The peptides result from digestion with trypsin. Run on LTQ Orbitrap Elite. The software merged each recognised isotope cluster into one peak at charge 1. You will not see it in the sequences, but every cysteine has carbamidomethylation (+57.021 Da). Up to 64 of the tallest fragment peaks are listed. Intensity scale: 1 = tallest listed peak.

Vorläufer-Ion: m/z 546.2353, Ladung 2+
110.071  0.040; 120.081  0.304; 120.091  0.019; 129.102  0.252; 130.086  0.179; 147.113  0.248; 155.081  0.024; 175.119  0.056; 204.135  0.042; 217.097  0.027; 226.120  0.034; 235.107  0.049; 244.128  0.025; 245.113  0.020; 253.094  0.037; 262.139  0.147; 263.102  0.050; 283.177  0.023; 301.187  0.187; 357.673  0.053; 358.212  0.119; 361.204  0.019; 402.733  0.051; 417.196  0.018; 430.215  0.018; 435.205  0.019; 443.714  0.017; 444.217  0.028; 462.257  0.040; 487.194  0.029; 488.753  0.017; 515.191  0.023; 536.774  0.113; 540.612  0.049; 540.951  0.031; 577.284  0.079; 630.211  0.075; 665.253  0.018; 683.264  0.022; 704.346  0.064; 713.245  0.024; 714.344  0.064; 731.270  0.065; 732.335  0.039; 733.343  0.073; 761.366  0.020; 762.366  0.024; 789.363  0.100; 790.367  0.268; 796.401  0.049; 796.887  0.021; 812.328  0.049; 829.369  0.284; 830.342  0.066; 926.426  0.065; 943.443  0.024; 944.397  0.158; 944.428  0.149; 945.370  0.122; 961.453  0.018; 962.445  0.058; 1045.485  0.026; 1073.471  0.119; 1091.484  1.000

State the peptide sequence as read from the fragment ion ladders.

A precursor at m/z 546.2353 with charge 2+ means a neutral mass of 1090.456 Da.

y series | from C-terminus | start H2O + H+ (19.018):
y1 147.113: +128.095 = K
y2 262.139: +115.026 = D
y3 361.204: +99.065 = V
y4 462.257: +101.053 = T
y5 577.284: +115.027 = D
y6 714.344: +137.060 = H
y7 829.369: +115.025 = D
y8 944.397: +115.028 = D
Last y ion to MH+: 147.07 = F

The b series is read from the N-terminus and starts from a proton (1.007):
b2 263.102: +262.095 = possibly D + F, or M + M (order not shown)
b4 515.191: +252.089 = possibly D + H (order not shown)
b5 630.211: +115.020 = D
b6 731.270: +101.059 = T
b7 830.342: +99.072 = V
b8 945.370: +115.028 = D
Last b ion to MH+ minus water: 128.08 = K

The peptide in the match is FDDHDTVDK, at 1090.457 Da by calculation.

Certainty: 99%
Fragment ions: 110.071 = imm(H), 120.081 = imm(F), 129.102 = y1-H2O, 130.086 = y1-NH3, 147.113 = y1, 235.107 = a2, 244.128 = y2-H2O, 245.113 = y2-NH3, 262.139 = y2, 263.102 = b2, 357.673 = y6++, 361.204 = y3, 462.257 = y4, 487.194 = a4, 515.191 = b4, 577.284 = y5, 630.211 = b5, 713.245 = b6-H2O, 714.344 = y6, 731.270 = b6, 812.328 = b7-H2O, 829.369 = y7, 830.342 = b7, 944.397 = y8, 945.370 = b8